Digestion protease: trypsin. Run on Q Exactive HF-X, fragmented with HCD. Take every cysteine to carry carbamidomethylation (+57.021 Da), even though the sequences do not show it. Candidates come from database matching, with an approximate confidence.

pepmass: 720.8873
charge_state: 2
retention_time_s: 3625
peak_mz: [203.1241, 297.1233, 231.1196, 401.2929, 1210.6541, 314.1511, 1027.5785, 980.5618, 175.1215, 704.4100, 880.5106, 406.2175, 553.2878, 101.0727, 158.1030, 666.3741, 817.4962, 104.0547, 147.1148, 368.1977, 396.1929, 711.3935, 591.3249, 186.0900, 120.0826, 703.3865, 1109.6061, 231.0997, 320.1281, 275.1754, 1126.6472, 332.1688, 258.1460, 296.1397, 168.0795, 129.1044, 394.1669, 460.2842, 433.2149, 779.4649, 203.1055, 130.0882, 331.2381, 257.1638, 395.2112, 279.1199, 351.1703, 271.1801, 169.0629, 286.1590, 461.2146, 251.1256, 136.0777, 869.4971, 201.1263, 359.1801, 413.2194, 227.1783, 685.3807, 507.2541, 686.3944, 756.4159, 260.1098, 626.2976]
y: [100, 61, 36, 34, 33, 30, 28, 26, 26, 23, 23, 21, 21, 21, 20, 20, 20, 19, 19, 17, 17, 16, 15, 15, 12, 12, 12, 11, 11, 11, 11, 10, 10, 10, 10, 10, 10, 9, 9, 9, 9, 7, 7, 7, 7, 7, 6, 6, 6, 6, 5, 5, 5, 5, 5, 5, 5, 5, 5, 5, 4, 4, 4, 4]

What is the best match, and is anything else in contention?
1) MVTEYLLMEAIK (0.99)

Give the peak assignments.
Imm-M 104.0547 | y1-H2O 129.1044 | y1-NH3 130.0882 | Imm-Y 136.0777 | y1 147.1148 | a2 203.1241 | b2 231.1196 | y3 331.2381 | b3 332.1688 | internal-TEY 394.1669 | a4 433.2149 | y4 460.2842 | b4 461.2146 | internal-TEYL 507.2541 | y5 591.3249 | y6-H2O 686.3944 | y6 704.4100 | y7 817.4962 | y8 980.5618 | y9 1109.6061 | y10 1210.6541
Looks chimeric with: QGQVFTILFMQK, 2+, precursor 720.40. Ions: b2 186.0900 | y2 275.1754 | b3 314.1511 | y3 406.2175 | b4 413.2194 | y4 553.2878 | y5 666.3741 | y7 880.5106 | y8 1027.5785 | y9 1126.6472